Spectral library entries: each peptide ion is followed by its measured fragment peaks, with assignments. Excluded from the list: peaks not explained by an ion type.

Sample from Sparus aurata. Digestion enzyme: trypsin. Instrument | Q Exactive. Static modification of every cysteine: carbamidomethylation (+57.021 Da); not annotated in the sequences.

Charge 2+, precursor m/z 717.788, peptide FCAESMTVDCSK
(1127.464, 46) = y10
(1056.428, 20) = y9
(1038.416, 6) = y9-18
(927.385, 31) = y8
(840.357, 15) = y7
(709.313, 21) = y6
(608.265, 13) = y5
(509.199, 30) = y4
(394.173, 24) = y3
(379.141, 14) = b3
(361.115, 8) = internal CAE
(308.104, 36) = b2
(280.110, 14) = a2
(234.143, 9) = y2
(147.112, 37) = y1
(133.042, 8) = immonium C(cam)
(130.086, 15) = y1-17
(129.102, 57) = y1-18
(120.080, 100) = immonium F
(102.055, 10) = immonium E
Probability: 99%

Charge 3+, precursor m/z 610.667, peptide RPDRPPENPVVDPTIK
(945.456, 15) = b8-17
(786.400, 9) = b14^2+ isotope
(785.898, 9) = b14^2+
(777.395, 11) = b14-18^2+ isotope
(776.893, 9) = b14-18^2+
(686.848, 100) = b12^2+
(678.339, 9) = b12-17^2+
(677.843, 4) = b12-18^2+
(629.336, 6) = b11^2+
(579.801, 6) = b10^2+
(481.741, 4) = b8^2+
(458.295, 34) = y4
(440.284, 6) = y4-18
(424.719, 4) = b7^2+
(369.187, 7) = b3
(260.195, 13) = y2
(147.112, 35) = y1
(130.086, 18) = y1-17
(129.102, 32) = y1-18
Probability: 99%

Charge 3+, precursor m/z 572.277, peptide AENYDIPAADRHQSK
(1237.625, 4) = y11
(1122.601, 4) = y10
(1009.513, 74) = y9
(991.502, 8) = y9-18
(912.461, 13) = y8
(841.425, 10) = y7
(813.881, 3) = y14-17^2+
(770.386, 4) = y6
(757.868, 13) = y13^2+
(749.354, 7) = y13-17^2+
(700.846, 12) = y12^2+
(655.360, 10) = y5
(648.321, 3) = internal PAADRH
(619.316, 18) = y11^2+
(561.802, 24) = y10^2+
(552.798, 2) = y10-18^2+
(511.260, 3) = internal PAADR
(506.223, 2) = internal NYDI
(505.260, 100) = y9^2+
(499.260, 4) = y4
(496.255, 13) = y9-18^2+
(456.734, 4) = y8^2+
(421.216, 3) = y7^2+
(393.139, 31) = internal NYD
(362.202, 3) = y3
(355.160, 5) = internal PAAD
(345.176, 3) = y3-17
(344.192, 2) = y3-18
(315.129, 13) = b3
(279.097, 11) = internal YD
(278.112, 30) = internal NY
(266.124, 2) = internal HQ
(258.108, 4) = internal AAD
(251.102, 3) = internal YD-28
(250.118, 21) = internal NY-28
(244.092, 5) = internal EN
(240.133, 2) = internal PAA
(234.144, 12) = y2
(226.081, 6) = internal EN-18
(216.133, 3) = y2-18
(201.086, 40) = b2
(173.092, 68) = a2
(169.097, 6) = internal PA
(147.112, 14) = y1
(141.102, 6) = internal PA-28
(136.075, 33) = immonium Y
(130.086, 8) = y1-17
(129.102, 17) = y1-18
Probability: 99%